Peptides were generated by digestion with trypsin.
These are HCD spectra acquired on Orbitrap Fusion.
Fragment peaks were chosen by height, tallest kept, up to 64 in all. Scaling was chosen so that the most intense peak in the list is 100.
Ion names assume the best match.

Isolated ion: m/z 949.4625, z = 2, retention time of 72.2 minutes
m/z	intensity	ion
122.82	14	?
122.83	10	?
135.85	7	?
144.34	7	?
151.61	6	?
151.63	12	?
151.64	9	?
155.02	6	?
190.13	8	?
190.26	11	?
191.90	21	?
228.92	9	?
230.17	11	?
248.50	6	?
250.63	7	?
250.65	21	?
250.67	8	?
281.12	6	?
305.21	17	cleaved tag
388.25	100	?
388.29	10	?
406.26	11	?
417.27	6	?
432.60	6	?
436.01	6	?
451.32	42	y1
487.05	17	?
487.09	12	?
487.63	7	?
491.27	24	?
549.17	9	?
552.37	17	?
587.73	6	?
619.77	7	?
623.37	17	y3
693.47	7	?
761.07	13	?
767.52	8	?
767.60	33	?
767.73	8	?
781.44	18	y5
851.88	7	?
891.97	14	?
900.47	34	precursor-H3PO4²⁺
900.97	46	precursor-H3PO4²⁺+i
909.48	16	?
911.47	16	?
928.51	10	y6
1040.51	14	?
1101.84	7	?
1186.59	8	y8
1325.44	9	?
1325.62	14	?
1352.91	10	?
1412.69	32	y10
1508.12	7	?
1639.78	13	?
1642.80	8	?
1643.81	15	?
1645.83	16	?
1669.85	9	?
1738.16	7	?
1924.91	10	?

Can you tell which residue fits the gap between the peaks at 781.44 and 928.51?
The observed gap, 147.07, agrees with the residue mass of phenylalanine (F), 147.07.

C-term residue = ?
Lysine, K.

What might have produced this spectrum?
[TMTpro]-T[Phospho]PEEEFSAGDK[TMTpro] [0.99]